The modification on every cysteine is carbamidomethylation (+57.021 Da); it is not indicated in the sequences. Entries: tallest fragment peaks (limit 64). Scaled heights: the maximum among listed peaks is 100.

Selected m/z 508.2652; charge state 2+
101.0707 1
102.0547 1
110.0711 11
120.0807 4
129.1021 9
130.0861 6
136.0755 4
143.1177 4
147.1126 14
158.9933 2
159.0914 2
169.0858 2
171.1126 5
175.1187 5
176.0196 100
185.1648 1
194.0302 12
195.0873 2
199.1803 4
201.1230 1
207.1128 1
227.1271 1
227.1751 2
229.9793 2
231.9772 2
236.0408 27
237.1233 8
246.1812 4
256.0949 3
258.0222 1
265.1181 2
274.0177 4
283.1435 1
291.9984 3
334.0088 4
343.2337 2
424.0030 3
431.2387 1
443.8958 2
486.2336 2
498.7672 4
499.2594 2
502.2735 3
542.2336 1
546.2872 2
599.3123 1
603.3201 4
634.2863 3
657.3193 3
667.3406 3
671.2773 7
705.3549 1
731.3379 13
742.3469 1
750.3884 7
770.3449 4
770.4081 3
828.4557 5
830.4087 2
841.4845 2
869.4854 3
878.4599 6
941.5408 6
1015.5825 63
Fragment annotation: 147.1126 y1, 246.1812 y2, 878.4599 y8, 195.0873 b2, 542.2336 b5, 671.2773 b6, 770.3449 b7, 129.1021 y1-H2O, 130.0861 y1-NH3, 742.3469 a7, 499.2594 prec-H2O(2+), 102.0547 Imm-E, 110.0711 Imm-H, 120.0807 Imm-F
Peptide: HGEAFEVVK (very likely, 90%)
PTMs: none | Formula: C46H70N12O14 | Theoretical neutral mass: 1014.5134 Da | Mass error: +2.4 ppm | Backbone bonds with an ion: 6 of 8 | Order not shown by the fragments: E3-F5

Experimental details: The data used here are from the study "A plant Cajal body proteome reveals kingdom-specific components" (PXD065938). Sample origin: Nicotiana benthamiana. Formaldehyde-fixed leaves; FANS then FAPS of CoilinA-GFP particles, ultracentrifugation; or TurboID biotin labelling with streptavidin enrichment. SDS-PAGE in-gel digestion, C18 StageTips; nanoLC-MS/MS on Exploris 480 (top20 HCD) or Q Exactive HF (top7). The digesting enzyme was trypsin. Charge deconvolution was applied to those fragments whose charge was readable.